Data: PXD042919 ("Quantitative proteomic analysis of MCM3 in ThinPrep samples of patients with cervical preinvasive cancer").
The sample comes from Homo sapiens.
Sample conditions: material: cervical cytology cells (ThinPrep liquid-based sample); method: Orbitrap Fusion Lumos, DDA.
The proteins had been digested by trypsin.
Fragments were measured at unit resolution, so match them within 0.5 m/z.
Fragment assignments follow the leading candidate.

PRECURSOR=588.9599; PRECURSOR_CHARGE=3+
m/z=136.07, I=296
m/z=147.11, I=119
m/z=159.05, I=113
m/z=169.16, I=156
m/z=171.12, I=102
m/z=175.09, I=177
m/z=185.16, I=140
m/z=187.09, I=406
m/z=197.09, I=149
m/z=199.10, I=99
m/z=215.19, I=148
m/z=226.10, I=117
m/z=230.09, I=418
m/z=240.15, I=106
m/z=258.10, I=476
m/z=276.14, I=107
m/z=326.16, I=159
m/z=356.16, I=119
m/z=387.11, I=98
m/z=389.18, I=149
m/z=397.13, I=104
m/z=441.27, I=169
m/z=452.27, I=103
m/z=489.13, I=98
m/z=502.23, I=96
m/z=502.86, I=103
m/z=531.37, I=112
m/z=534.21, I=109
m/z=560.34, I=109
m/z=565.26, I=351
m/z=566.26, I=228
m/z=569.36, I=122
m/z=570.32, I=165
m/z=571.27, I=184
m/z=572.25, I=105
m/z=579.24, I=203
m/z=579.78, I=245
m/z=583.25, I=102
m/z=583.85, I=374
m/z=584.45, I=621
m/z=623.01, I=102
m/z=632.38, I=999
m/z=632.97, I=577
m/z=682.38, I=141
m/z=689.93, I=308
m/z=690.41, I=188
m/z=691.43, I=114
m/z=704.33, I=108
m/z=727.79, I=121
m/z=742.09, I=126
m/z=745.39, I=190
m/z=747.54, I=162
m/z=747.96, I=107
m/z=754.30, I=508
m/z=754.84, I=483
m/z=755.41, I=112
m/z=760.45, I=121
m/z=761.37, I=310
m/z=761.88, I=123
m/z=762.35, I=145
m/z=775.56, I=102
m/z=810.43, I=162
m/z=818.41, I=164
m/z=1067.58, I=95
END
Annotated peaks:
y10++: 632.38
y12++: 754.30
b2: 258.10
a2: 230.09
y9++: 583.85
y13+++: 565.26
y11++: 689.93
y1: 175.09
y3: 441.27
y6: 810.43
y5: 682.38
y4: 569.36
immonium W: 159.05
y8++: 534.21
b2-H2O: 240.15
precursor-H2O+++: 583.25
b3: 387.11
b4: 502.23
y8: 1067.58
Leading candidate: AWEDPVEKQLQHER - confident
Molecular formula: C77H117N23O25
Theoretical neutral mass: 1763.8591 Da
Precursor mass error: -0.7 ppm
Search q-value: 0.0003
Protein's organism: Homo sapiens